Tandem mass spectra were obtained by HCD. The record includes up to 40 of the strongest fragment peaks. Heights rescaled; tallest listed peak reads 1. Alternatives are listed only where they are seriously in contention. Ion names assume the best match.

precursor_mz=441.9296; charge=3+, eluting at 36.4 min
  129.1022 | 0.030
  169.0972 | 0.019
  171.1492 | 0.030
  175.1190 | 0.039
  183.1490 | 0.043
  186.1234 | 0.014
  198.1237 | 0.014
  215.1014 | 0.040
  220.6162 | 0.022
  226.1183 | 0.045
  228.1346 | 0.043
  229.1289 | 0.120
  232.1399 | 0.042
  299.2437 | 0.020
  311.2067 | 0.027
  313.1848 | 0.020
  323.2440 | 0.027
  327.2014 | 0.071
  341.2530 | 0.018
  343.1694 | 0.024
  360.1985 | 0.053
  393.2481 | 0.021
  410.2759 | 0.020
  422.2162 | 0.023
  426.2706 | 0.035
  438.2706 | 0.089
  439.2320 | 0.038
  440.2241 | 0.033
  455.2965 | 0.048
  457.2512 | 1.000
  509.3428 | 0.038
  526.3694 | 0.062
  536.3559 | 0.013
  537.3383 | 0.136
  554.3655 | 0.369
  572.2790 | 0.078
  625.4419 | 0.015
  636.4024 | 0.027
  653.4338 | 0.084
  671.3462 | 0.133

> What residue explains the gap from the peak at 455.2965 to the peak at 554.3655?
The residue mass of valine (V) is 99.0684, which matches the gap of 99.0690.

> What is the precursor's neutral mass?
Computed: 1322.767 Da. Method: (m/z − 1.00728) × 3.

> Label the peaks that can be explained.
175.1190 = y1, 198.1237 = PQ-CO internal, 215.1014 = VD internal, 220.6162 = y4-NH3++, 226.1183 = PQ internal, 228.1346 = LN internal, 229.1289 = y4++, 232.1399 = y2, 313.1848 = NVV internal, 323.2440 = b3-H2O, 327.2014 = VLN internal, 341.2530 = b3, 343.1694 = y3-NH3, 360.1985 = y3, 426.2706 = VLNV internal, 438.2706 = b4-NH3, 440.2241 = y4-NH3, 455.2965 = b4, 457.2512 = y4, 526.3694 = a5, 536.3559 = b5-H2O, 537.3383 = b5-NH3, 554.3655 = b5, 572.2790 = y5, 625.4419 = a6, 636.4024 = b6-NH3, 653.4338 = b6, 671.3462 = y6

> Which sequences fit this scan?
1. KVLNVVVDPQGR (0.99)

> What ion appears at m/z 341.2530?
The ion b3 accounts for m/z 341.2530: the first 3 residues (KVL), charge 1+.

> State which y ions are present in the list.
y1, y2, y3, y4, y5 and y6.

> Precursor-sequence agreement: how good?
The theoretical value, m/z 441.9296, yields a relative error of 0.0 ppm.

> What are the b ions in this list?
b3, b4, b5 and b6.